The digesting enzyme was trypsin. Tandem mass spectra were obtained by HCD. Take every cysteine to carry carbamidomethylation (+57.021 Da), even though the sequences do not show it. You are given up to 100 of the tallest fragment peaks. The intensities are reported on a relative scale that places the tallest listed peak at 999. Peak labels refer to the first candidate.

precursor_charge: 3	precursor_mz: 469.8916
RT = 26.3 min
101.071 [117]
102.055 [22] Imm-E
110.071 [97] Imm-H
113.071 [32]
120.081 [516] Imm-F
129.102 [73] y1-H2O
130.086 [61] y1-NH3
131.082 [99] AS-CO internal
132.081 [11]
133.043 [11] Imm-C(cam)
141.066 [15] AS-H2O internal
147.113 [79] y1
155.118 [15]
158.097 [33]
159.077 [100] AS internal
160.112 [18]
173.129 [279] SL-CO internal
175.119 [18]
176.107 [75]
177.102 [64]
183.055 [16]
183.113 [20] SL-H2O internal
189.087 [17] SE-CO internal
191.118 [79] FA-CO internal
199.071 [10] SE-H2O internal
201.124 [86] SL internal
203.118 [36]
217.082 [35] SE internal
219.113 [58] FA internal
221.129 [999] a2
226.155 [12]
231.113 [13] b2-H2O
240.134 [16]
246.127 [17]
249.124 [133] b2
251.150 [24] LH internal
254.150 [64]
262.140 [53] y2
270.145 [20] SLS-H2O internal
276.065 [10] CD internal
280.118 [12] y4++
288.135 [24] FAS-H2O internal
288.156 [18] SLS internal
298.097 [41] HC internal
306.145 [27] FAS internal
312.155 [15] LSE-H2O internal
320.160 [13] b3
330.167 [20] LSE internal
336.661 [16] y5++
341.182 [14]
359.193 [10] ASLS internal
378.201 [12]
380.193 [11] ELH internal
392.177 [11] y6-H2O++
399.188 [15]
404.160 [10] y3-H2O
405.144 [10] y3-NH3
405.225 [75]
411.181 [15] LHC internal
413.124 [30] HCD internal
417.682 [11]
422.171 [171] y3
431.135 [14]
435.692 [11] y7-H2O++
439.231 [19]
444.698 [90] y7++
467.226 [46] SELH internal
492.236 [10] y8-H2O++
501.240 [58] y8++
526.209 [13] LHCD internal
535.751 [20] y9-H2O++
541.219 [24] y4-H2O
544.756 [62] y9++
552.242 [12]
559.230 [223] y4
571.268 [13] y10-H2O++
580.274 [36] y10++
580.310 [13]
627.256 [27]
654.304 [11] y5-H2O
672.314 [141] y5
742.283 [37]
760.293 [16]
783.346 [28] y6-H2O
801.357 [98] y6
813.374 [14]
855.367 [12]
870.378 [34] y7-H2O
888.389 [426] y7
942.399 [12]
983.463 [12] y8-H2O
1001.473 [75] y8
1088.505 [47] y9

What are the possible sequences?
TFASLSELHCDK, 0.99

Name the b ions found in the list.
b2 and b3.

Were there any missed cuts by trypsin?
It has none.